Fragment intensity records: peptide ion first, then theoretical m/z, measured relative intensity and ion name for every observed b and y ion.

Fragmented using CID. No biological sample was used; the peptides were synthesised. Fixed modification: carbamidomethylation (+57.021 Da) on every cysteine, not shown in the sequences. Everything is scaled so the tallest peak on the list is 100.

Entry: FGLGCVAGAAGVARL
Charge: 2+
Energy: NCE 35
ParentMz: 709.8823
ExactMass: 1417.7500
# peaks
288.203;7.0 y2, 318.181;3.0 b3, 359.240;23.0 y3, 375.203;4.0 b4, 458.309;9.0 y4, 515.330;49.0 y5,
522.785;3.0 y11^2+, 535.233;9.0 b5, 551.295;1.0 y12^2+, 586.367;48.0 y6, 607.837;17.0 y13^2+, 634.302;23.0 b6,
636.348;6.0 y14^2+, 644.335;67.0 b14^2+, 657.404;16.0 y7, 714.426;37.0 y8, 762.360;4.0 b8, 785.463;100.0 y9,
833.397;14.0 b9, 884.531;40.0 y10, 904.435;21.0 b10, 961.456;4.0 b11, 1044.562;19.0 y11, 1060.524;18.0 b12,
1101.583;31.0 y12, 1131.562;7.0 b13, 1214.667;1.0 y13

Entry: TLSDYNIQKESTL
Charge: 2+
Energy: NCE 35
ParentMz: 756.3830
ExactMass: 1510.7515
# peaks
233.150;10.0 y2, 302.171;4.0 b3, 320.182;5.0 y3, 409.735;5.0 y7^2+, 417.198;8.0 b4, 449.224;6.0 y4,
466.756;4.0 y8^2+, 532.275;2.0 b9^2+, 577.319;47.0 y5, 580.261;11.0 b5, 596.796;26.0 b10^2+, 605.801;6.0 y10^2+,
640.312;28.0 b11^2+, 649.317;29.0 y11^2+, 690.836;100.0 b12^2+, 694.304;16.0 b6, 705.378;52.0 y6, 807.388;24.0 b7,
818.462;14.0 y7, 932.505;18.0 y8, 935.447;27.0 b8, 1063.542;18.0 b9, 1095.568;9.0 y9, 1192.584;37.0 b10,
1210.595;6.0 y10, 1279.616;56.0 b11, 1297.627;18.0 y11, 1380.664;2.0 b12

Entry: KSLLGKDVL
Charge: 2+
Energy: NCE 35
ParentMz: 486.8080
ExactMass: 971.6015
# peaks
216.134;6.0 b2, 231.170;8.0 y2, 314.213;2.0 b6^2+, 329.218;7.0 b3, 346.197;1.0 y3, 371.727;9.0 b7^2+,
421.261;100.0 b8^2+, 422.761;2.0 y8^2+, 442.302;37.0 b4, 474.292;2.0 y4, 499.324;7.0 b5, 531.314;34.0 y5,
627.419;23.0 b6, 644.398;15.0 y6, 742.446;14.0 b7, 757.482;19.0 y7, 841.514;14.0 b8, 844.514;58.0 y8

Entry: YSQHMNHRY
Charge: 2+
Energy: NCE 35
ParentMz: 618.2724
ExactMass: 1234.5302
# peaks
182.081;3.0 y1, 251.103;5.0 b2, 338.182;14.0 y2, 381.155;3.0 b6^2+, 429.195;29.0 y6^2+, 475.241;34.0 y3,
493.225;9.0 y7^2+, 516.220;19.0 b4, 527.735;72.0 b8^2+, 536.741;100.0 y8^2+, 589.284;54.0 y4, 647.261;22.0 b5,
720.325;65.0 y5, 761.304;11.0 b6, 857.384;48.0 y6, 898.362;5.0 b7, 985.442;2.0 y7

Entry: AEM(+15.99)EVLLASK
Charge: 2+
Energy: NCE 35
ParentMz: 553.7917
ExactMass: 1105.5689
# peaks
201.087;13.2 b2, 234.145;18.9 y2, 266.179;39.6 y5^2+, 305.182;30.2 y3, 348.122;11.3 b3, 418.266;39.6 y4,
453.752;100.0 y8^2+, 477.165;11.3 b4, 518.273;17.0 y9^2+, 531.350;49.0 y5, 576.233;17.0 b5, 630.419;17.0 y6,
689.317;22.6 b6, 759.461;35.8 y7, 802.401;24.5 b7, 873.439;22.6 b8, 906.496;49.0 y8, 960.471;5.7 b9

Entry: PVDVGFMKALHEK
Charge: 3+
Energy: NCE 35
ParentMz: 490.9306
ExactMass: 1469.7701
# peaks
197.128;7.0 b2, 276.155;3.0 y2, 299.171;1.0 y5^2+, 312.155;7.0 b3, 363.219;3.0 y6^2+, 411.224;3.0 b4,
413.214;4.0 y3, 428.739;4.0 y7^2+, 437.728;1.0 b8^2+, 468.245;1.0 b5, 473.247;28.0 b9^2+, 526.298;4.0 y4,
530.784;7.0 y9^2+, 580.318;19.0 y10^2+, 597.336;12.0 y5, 598.318;11.0 b11^2+, 615.314;5.0 b6, 637.832;100.0 y11^2+,
662.840;12.0 b12^2+, 687.366;42.0 y12^2+, 725.430;4.0 y6, 746.354;2.0 b7, 856.471;2.0 y7

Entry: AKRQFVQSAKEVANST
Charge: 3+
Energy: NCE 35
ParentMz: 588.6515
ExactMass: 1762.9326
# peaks
207.098;4.0 y2, 316.187;1.0 b5^2+, 321.140;2.0 y3, 356.240;2.0 b3, 365.722;8.0 b6^2+, 374.695;2.0 y7^2+,
392.178;2.0 y4, 410.214;5.0 y8^2+, 429.751;6.0 b7^2+, 453.730;3.0 y9^2+, 473.267;6.0 b8^2+, 484.299;3.0 b4,
491.246;4.0 y5, 508.785;10.0 b9^2+, 517.759;5.0 y10^2+, 567.293;17.0 y11^2+, 572.833;6.0 b10^2+, 620.289;1.0 y6,
631.367;2.0 b5, 637.354;5.0 b11^2+, 686.888;31.0 b12^2+, 704.857;1.0 y13^2+, 722.407;48.0 b13^2+, 730.436;10.0 b6,
748.384;3.0 y7, 779.428;100.0 b14^2+, 782.908;3.0 y14^2+, 819.421;5.0 y8, 822.944;52.0 b15^2+, 858.494;2.0 b7,
906.453;6.0 y9, 1016.564;2.0 b9, 1034.511;2.0 y10

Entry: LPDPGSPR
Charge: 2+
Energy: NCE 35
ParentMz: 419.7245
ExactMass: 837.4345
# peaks
211.144;7.0 b2, 257.143;10.0 y5^2+, 272.172;3.0 y2, 314.656;13.0 y6^2+, 326.171;30.0 b3, 359.204;1.0 y3,
363.182;100.0 y7^2+, 513.278;69.0 y5, 628.305;25.0 y6, 725.358;9.0 y7

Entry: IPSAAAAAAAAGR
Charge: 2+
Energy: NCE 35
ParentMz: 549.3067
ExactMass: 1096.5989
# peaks
211.144;4.0 b2, 232.140;3.0 y2, 298.176;2.0 b3, 303.178;6.0 y3, 369.213;4.0 b4, 374.215;15.0 y4,
440.250;8.0 b5, 445.252;21.0 y5, 492.765;100.0 y12^2+, 511.287;9.0 b6, 516.289;31.0 y6, 582.325;7.0 b7,
587.326;38.0 y7, 653.362;7.0 b8, 658.363;42.0 y8, 724.399;5.0 b9, 729.400;28.0 y9, 795.436;3.0 b10,
800.437;11.0 y10, 866.473;2.0 b11, 887.469;31.0 y11, 984.522;5.0 y12